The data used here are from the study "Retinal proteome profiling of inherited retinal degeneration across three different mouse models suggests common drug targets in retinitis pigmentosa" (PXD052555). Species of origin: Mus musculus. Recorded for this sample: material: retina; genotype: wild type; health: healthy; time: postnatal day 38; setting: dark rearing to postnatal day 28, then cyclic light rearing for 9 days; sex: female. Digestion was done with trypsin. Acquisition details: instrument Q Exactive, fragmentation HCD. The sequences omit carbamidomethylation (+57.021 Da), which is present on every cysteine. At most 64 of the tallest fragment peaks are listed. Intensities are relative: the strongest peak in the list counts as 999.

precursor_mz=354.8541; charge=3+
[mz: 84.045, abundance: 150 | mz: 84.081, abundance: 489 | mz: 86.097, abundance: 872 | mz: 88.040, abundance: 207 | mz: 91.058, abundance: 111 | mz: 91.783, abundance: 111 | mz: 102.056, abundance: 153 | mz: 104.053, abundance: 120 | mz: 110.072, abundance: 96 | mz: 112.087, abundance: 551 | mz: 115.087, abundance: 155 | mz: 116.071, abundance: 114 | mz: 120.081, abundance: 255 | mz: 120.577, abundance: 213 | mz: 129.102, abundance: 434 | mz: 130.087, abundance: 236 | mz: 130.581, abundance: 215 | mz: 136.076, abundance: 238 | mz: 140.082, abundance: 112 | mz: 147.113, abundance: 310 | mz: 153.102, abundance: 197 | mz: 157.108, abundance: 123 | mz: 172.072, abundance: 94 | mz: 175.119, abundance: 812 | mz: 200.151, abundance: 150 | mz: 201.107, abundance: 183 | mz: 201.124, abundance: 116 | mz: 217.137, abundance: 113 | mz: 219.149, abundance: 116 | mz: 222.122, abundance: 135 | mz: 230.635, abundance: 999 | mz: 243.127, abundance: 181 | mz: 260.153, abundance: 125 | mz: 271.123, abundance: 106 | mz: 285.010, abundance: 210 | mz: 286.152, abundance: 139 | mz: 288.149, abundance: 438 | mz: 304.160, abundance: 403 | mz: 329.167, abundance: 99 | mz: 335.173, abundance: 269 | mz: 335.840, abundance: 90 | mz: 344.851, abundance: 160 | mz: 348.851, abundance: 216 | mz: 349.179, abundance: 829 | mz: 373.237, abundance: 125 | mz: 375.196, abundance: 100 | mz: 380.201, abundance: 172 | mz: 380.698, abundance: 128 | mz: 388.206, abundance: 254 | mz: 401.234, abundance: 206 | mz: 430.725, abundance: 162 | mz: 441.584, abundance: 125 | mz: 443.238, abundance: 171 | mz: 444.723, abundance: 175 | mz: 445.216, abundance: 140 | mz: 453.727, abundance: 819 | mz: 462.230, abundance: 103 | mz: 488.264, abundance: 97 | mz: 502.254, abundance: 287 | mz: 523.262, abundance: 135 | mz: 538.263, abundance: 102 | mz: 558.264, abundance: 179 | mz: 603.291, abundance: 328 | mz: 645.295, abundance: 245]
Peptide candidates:
1. RMLSDRER	0.99
PTMs: none
Formula: C41H75N17O14S
Calculated monoisotopic mass: 1061.5400 Da
Error: +0.4 ppm
Backbone bonds with an ion: 7 of 7
Protein: Lamin-B1 (Lmnb1, P14733)
Species: Mus musculus
Assigned peaks:
[mz: 84.045, abundance: 150, ion: imm. E-H2O | mz: 84.081, abundance: 489, ion: n/a | mz: 86.097, abundance: 872, ion: imm. L/I | mz: 88.040, abundance: 207, ion: imm. D | mz: 91.058, abundance: 111, ion: n/a | mz: 91.783, abundance: 111, ion: n/a | mz: 102.056, abundance: 153, ion: imm. E | mz: 104.053, abundance: 120, ion: imm. M | mz: 110.072, abundance: 96, ion: n/a | mz: 112.087, abundance: 551, ion: imm. R-NH3 | mz: 115.087, abundance: 155, ion: n/a | mz: 116.071, abundance: 114, ion: n/a | mz: 120.081, abundance: 255, ion: n/a | mz: 120.577, abundance: 213, ion: n/a | mz: 129.102, abundance: 434, ion: n/a | mz: 130.087, abundance: 236, ion: n/a | mz: 130.581, abundance: 215, ion: n/a | mz: 136.076, abundance: 238, ion: n/a | mz: 140.082, abundance: 112, ion: n/a | mz: 147.113, abundance: 310, ion: n/a | mz: 153.102, abundance: 197, ion: n/a | mz: 157.108, abundance: 123, ion: y1-H2O | mz: 172.072, abundance: 94, ion: n/a | mz: 175.119, abundance: 812, ion: y1 | mz: 200.151, abundance: 150, ion: n/a | mz: 201.107, abundance: 183, ion: n/a | mz: 201.124, abundance: 116, ion: b3++ | mz: 217.137, abundance: 113, ion: n/a | mz: 219.149, abundance: 116, ion: n/a | mz: 222.122, abundance: 135, ion: y3-NH3++ | mz: 230.635, abundance: 999, ion: y3++ | mz: 243.127, abundance: 181, ion: n/a | mz: 260.153, abundance: 125, ion: a2 | mz: 271.123, abundance: 106, ion: b2-NH3 | mz: 285.010, abundance: 210, ion: n/a | mz: 286.152, abundance: 139, ion: y2-H2O | mz: 288.149, abundance: 438, ion: b2 | mz: 304.160, abundance: 403, ion: y2 | mz: 329.167, abundance: 99, ion: n/a | mz: 335.173, abundance: 269, ion: n/a | mz: 335.840, abundance: 90, ion: n/a | mz: 344.851, abundance: 160, ion: n/a | mz: 348.851, abundance: 216, ion: prec-H2O+++ | mz: 349.179, abundance: 829, ion: prec-NH3+++ | mz: 373.237, abundance: 125, ion: a3 | mz: 375.196, abundance: 100, ion: n/a | mz: 380.201, abundance: 172, ion: b6++ | mz: 380.698, abundance: 128, ion: n/a | mz: 388.206, abundance: 254, ion: y6++ | mz: 401.234, abundance: 206, ion: b3 | mz: 430.725, abundance: 162, ion: n/a | mz: 441.584, abundance: 125, ion: n/a | mz: 443.238, abundance: 171, ion: y3-NH3 | mz: 444.723, abundance: 175, ion: b7++ | mz: 445.216, abundance: 140, ion: y7-NH3++ | mz: 453.727, abundance: 819, ion: y7++ | mz: 462.230, abundance: 103, ion: n/a | mz: 488.264, abundance: 97, ion: b4 | mz: 502.254, abundance: 287, ion: n/a | mz: 523.262, abundance: 135, ion: n/a | mz: 538.263, abundance: 102, ion: n/a | mz: 558.264, abundance: 179, ion: y4-NH3 | mz: 603.291, abundance: 328, ion: b5 | mz: 645.295, abundance: 245, ion: y5-NH3]